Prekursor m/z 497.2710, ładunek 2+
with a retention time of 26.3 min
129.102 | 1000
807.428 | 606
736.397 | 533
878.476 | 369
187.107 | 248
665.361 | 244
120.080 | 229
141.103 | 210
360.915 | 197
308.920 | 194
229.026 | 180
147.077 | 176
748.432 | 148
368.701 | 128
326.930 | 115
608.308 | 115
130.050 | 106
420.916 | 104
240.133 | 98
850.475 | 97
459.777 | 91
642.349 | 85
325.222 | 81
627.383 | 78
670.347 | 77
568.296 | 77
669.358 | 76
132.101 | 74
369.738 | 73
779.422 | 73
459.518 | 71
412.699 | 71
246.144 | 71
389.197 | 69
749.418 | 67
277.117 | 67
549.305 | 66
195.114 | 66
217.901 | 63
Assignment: KPAEAPAAAAP (high)
Molecular formula: C44H72N12O14 | Monoisotopic mass: 992.5291 Da | Bond coverage: 4 of 10 | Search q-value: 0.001 | Source protein: Dihydrolipoyllysine-residue succinyltransferase component of 2-oxoglutarate dehydrogenase complex, mitochondrial (DLST, P36957)
Interpreted peaks:
187.107 y_2
240.133 b_5-H2O^2+
368.701 b_8^2+
665.361 b_7
736.397 b_8
807.428 b_9
850.475 a_10
878.476 b_10

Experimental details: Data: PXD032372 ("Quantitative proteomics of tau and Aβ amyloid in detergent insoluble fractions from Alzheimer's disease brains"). The sample was prepared from Homo sapiens. Conditions of this sample: material: frontal cortex; clinical group: Alzheimer's disease. Enzyme: Lys-N. MS/MS on Orbitrap Eclipse, fragmentation by HCD.